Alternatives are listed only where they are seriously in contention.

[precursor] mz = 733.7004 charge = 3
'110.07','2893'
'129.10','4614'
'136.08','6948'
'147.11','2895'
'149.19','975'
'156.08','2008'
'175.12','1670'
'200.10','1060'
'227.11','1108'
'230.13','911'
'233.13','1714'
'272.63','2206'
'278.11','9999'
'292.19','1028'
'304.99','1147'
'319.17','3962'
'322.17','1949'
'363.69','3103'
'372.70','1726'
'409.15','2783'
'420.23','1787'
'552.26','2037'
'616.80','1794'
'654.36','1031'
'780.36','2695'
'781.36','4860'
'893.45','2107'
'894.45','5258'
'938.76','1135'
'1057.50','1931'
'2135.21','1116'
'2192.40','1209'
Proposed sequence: HTAPHVTLMDEVDVTNLVAH - very likely
Mods: none
Chemical formula: C95H151N27O31S
Calculated monoisotopic mass: 2198.0790 Da
Error: +0.2 ppm
Bond coverage: 8 of 19
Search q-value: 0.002
Protein match: Dihydrolipoyllysine-residue acetyltransferase component of pyruvate dehydrogenase complex (pdhC, P21883)
Protein positions: 233-252
Taxon: Bacillus subtilis
Precursor neutral mass: 2198.079 Da
Explained peaks: imm. H (110.07); y1 (156.08); y2 (227.11); b5^2 (272.63); y6-NH3^2 (319.17); b6^2 (322.17); b7-H2O^2 (363.69); b7^2 (372.70); b8-H2O^2 (420.23); b10^2 (552.26); b11^2 (616.80); y6 (654.36)

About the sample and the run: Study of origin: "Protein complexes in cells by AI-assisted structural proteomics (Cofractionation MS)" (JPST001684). The origin of the sample is Bacillus subtilis subsp. subtilis str. 168. Recorded for this sample: strain: 168. Digestion protease: trypsin. The spectra were recorded on Q Exactive.